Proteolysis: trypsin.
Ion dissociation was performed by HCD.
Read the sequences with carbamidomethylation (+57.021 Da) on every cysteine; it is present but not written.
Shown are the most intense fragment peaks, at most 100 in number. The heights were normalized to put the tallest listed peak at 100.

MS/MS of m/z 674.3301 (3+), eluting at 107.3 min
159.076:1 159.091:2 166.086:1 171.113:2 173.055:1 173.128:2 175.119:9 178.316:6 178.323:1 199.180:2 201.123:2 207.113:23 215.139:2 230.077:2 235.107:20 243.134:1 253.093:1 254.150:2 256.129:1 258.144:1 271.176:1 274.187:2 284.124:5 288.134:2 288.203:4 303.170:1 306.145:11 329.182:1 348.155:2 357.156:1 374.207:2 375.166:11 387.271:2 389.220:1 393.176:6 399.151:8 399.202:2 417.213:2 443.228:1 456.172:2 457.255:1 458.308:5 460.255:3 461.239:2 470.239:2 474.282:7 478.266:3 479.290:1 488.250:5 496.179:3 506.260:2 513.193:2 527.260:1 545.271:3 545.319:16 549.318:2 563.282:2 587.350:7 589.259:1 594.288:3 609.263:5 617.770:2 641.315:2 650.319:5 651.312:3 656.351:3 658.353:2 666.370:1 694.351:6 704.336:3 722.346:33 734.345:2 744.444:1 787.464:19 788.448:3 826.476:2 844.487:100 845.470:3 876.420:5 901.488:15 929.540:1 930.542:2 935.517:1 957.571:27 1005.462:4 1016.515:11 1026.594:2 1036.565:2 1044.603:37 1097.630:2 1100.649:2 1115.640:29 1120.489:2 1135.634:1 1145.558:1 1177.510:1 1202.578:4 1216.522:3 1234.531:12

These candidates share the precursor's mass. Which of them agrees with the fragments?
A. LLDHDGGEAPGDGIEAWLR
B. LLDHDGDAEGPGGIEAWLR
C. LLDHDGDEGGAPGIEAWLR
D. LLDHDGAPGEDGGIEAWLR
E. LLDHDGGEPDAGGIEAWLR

Chosen: D (LLDHDGAPGEDGGIEAWLR).

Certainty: 0.99
Peak annotations: {"y1+": 175.119, "y2+": 288.203, "y3+": 474.282, "y4+": 545.319, "y8+": 901.488, "y9+": 1016.515, "y10+": 1145.558, "y11+": 1202.578, "y12++": 650.319, "b5+": 594.288, "b6+": 651.312, "b7+": 722.346, "b9+": 876.420, "b10+": 1005.462, "b11+": 1120.489, "b12+": 1177.510, "b12++": 589.259, "b13+": 1234.531, "b13++": 617.770, "y2-NH3+": 271.176, "y3-NH3+": 457.255, "y5-H2O+": 656.351, "y12-H2O++": 641.315, "b7-H2O+": 704.336, "b13-H2O+": 1216.522, "a2+": 199.180, "a7+": 694.351, "int(DGG)": 230.077, "int(PGE)": 284.124, "int(PGED)": 399.151, "int(PGEDG)": 456.172, "int(PGEDGG)": 513.193, "immonium W": 159.091}